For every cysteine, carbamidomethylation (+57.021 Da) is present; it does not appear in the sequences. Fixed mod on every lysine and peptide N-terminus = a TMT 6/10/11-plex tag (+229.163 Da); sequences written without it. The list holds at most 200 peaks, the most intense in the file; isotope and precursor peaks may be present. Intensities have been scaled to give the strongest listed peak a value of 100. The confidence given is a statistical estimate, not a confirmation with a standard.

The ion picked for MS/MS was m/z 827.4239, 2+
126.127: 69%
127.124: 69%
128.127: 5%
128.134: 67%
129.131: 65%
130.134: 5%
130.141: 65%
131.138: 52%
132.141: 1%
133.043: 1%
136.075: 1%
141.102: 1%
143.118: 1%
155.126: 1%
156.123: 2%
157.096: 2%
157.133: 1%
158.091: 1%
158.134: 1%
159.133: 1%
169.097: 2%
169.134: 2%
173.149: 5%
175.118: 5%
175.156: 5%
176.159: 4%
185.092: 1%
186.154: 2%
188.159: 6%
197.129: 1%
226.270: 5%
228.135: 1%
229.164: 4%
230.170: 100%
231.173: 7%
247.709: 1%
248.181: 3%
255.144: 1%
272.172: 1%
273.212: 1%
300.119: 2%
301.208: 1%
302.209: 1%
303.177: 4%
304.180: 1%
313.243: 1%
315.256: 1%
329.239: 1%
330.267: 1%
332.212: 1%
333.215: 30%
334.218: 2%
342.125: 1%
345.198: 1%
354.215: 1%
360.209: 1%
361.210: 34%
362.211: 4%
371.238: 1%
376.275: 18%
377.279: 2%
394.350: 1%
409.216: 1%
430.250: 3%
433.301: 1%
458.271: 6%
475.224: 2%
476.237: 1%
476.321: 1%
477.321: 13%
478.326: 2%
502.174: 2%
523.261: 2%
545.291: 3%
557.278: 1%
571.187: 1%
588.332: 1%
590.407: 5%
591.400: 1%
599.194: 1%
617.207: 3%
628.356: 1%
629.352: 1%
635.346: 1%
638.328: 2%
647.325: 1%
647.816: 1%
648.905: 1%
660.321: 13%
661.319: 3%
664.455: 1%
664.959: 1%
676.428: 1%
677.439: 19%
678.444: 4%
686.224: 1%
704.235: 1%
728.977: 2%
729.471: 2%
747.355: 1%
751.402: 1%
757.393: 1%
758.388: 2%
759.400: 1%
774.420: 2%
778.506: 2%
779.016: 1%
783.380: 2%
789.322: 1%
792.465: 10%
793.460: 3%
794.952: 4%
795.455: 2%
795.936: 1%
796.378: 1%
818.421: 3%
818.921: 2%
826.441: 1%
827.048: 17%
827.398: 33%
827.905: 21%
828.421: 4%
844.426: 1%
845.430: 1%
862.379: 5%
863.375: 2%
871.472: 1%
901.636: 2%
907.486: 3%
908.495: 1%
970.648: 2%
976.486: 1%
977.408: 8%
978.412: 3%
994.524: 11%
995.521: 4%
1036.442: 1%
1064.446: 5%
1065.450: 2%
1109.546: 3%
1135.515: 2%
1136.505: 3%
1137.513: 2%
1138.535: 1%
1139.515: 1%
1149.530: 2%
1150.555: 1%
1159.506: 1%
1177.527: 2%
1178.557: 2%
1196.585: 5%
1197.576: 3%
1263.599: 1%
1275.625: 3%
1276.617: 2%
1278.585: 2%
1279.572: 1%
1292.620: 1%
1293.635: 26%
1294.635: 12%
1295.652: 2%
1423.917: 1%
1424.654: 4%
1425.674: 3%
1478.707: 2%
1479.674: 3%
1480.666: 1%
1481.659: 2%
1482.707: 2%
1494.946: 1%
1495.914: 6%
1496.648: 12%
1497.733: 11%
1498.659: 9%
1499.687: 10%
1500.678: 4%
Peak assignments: y1 = 376.28, y2 = 477.32, y3 = 590.41, y4 = 677.44, y5 = 792.47, y6 = 907.49, y7 = 994.52, y8 = 1109.55, y9 = 1196.59, y10 = 1293.64, y10^2+ = 647.33, b1 = 361.21, b3 = 545.29, b4 = 660.32, b5 = 747.36, b6 = 862.38, b7 = 977.41, b8 = 1064.45, b9 = 1177.53, y10-H2O = 1275.63, b9-H2O = 1159.51, a1 = 333.22, a8 = 1036.44, a9 = 1149.53, precursor-H2O^2+ = 818.42, internal PS-CO = 157.10, internal PS = 185.09, internal PSD = 300.12, internal PSDSD = 502.17, internal PSDSDD = 617.21, tag ion = 230.17, reporter = 126.13, reporter = 127.12, reporter = 128.13, reporter = 128.13, reporter = 129.13, reporter = 130.13, reporter = 130.14, reporter = 131.14, reporter M+1 = 132.14, tag ion M+1 = 231.17, a1 M+1 = 334.22, b1 M+1 = 362.21, y1 M+1 = 377.28, y2 M+1 = 478.33, b4 M+1 = 661.32, y4 M+1 = 678.44, precursor-H2O^2+ M+1 = 818.92, b6 M+1 = 863.38, y6 M+1 = 908.50, b7 M+1 = 978.41, y7 M+1 = 995.52, b8 M+1 = 1065.45, y10-H2O M+1 = 1276.62, y10 M+1 = 1294.64
Candidate: MPSDSDDSLTK
Chance of being right: 99%
Mods: only the fixed ones
Order taken from the database: none

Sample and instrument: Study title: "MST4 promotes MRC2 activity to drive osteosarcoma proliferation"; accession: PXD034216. The sample under study is from Homo sapiens. Sample conditions: strain: SaOS-2; material: osteosarcoma cells; tmt mix: MST4 overexpression and empty vector control, three replicates each. The peptides come from proteins digested with trypsin. Spectra were recorded on Orbitrap Fusion using HCD fragmentation.